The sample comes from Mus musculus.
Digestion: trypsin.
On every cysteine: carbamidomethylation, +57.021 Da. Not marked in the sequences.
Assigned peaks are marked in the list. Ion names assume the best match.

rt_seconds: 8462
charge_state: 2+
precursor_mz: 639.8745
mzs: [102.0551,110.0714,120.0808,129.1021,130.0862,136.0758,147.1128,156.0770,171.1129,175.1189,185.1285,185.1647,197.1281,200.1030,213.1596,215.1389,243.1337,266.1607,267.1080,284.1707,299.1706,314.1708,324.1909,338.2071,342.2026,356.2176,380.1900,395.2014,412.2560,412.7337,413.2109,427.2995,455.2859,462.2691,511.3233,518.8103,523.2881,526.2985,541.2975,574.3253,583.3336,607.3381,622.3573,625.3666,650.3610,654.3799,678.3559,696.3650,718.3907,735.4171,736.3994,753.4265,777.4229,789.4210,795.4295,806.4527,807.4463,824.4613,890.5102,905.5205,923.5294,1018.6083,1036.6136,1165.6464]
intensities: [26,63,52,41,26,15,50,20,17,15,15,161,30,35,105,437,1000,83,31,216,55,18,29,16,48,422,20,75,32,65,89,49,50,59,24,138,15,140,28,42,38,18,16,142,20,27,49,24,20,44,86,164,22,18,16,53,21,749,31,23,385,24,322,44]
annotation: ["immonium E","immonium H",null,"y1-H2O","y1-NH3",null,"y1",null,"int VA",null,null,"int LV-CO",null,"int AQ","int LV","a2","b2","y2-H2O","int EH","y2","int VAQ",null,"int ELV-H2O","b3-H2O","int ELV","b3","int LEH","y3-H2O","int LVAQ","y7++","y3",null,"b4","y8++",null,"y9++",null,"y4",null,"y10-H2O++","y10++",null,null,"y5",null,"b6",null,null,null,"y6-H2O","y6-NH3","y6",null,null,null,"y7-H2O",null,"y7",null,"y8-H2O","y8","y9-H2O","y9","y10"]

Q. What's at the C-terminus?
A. Lysine (K).

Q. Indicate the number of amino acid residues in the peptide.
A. Peptide length = 11 residues.

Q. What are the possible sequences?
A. LELVAQVLEHK
Estimated confidence: 99%
Competing matches: none found

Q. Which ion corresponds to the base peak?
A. mz=243.1337; ion=b2; description=the first 2 residues (LE), charge 1+